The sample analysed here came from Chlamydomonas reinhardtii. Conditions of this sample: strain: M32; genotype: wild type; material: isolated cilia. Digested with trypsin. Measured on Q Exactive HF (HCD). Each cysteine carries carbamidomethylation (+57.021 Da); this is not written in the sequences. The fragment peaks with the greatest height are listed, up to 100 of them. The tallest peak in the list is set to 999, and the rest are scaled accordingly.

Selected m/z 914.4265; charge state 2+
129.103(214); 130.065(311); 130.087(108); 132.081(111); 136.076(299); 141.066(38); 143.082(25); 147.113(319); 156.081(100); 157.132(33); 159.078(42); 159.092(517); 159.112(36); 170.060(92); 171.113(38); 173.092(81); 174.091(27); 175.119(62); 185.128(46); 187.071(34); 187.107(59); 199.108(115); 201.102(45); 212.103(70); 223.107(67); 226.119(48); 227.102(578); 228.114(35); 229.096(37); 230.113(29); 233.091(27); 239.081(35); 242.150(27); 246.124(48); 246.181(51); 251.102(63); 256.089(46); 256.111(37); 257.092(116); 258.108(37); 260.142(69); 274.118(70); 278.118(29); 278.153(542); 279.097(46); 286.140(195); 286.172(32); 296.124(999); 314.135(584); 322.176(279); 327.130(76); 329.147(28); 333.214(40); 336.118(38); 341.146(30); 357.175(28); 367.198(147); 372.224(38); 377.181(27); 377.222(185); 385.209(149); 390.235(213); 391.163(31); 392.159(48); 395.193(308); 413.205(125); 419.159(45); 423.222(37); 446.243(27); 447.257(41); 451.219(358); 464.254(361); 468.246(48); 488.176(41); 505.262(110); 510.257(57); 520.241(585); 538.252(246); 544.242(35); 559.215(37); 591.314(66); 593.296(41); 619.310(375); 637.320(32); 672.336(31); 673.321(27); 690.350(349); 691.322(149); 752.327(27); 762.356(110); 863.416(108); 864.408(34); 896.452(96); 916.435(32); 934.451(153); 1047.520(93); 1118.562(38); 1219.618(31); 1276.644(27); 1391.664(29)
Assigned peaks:
m/z 129.103: y1-H2O
m/z 130.087: y1-NH3
m/z 136.076: Y immonium
m/z 147.113: y1
m/z 159.092: W immonium
m/z 212.103: internal-GTA-H2O
m/z 230.113: internal-GTA
m/z 246.124: a2
m/z 246.181: y2
m/z 256.111: b2-H2O
m/z 258.108: internal-AGE
m/z 274.118: b2
m/z 333.214: y3
m/z 336.118: internal-YDG
m/z 372.224: y4-H2O
m/z 390.235: y4
m/z 505.262: y5
m/z 673.321: y7-H2O
m/z 691.322: y7
m/z 762.356: y8
m/z 863.416: y9
m/z 916.435: y10-H2O
m/z 934.451: y10
m/z 1047.520: y11
m/z 1118.562: y12
m/z 1219.618: y13
m/z 1276.644: y14
m/z 1391.664: y15
Potential peptides: {"WSYDGTALATAGEDGSVK": "almost certain"}
Elemental formula: C79H118N20O30
Calculated mass: 1826.8323 Da
Mass error: +3.4 ppm
Share of listed intensity explained: 25%
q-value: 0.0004
Protein: Intraflagellar transport protein 80 (CHLRE_03g204150v5, A5Z0S9)
Precursor neutral mass: 1826.838 Da
Order not fixed by the main ion series: W1-S2, G12-E13